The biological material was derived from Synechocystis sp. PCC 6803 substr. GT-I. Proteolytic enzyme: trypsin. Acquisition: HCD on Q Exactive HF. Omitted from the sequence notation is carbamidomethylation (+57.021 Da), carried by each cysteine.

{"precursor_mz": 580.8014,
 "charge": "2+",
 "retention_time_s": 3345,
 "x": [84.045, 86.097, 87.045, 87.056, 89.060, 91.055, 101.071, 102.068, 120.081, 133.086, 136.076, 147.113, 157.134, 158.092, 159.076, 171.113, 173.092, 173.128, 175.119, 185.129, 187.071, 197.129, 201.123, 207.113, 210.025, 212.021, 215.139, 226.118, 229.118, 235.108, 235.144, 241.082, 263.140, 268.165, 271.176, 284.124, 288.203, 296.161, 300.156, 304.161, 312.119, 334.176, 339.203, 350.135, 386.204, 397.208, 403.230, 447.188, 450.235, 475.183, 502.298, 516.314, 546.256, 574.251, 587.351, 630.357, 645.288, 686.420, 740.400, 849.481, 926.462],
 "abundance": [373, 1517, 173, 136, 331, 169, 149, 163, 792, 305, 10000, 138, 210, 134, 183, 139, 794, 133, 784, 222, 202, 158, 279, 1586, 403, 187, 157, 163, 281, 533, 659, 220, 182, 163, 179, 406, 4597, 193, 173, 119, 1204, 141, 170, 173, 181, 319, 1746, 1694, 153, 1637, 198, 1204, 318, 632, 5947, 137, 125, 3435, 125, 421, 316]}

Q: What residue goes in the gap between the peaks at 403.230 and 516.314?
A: The step is 113.084; leucine or isoleucine (L/I) has residue mass 113.084 and matches it.

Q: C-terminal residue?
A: R, that is, arginine.

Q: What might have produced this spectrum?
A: [Gln->pyro-Glu]-QEAYVAIDLR
Match confidence: near certain

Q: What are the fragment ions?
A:
ion	m/z
imm(Y)	136.076
y(5)	587.351
y(2)	288.203
y(6)	686.420
y(3)	403.230
a(4)	447.188
b(4)	475.183
internal-AY-28	207.113
imm(L/I)	86.097
b(3)	312.119
y(4)	516.314
y(1)	175.119
internal-YV-28	235.144
b(5)	574.251
internal-AY	235.108
y(7)	849.481
a(3)	284.124
a(1)	84.045
a(5)	546.256
internal-ID	229.118
internal-ID-28	201.123
internal-AI	185.129
b(2)	241.082
internal-AI-28	157.134
internal-YV	263.140
y(3)-17	386.204
y(2)-17	271.176
internal-AID	300.156
imm(Q)	101.071
internal-AYV	334.176
internal-VA	171.113
y(1)-17	158.092
b(6)	645.288

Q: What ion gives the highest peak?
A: The ion observed at m/z 136.076 is imm(Y). It represents the immonium ion of tyrosine.

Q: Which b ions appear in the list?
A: b2, b3, b4, b5 and b6.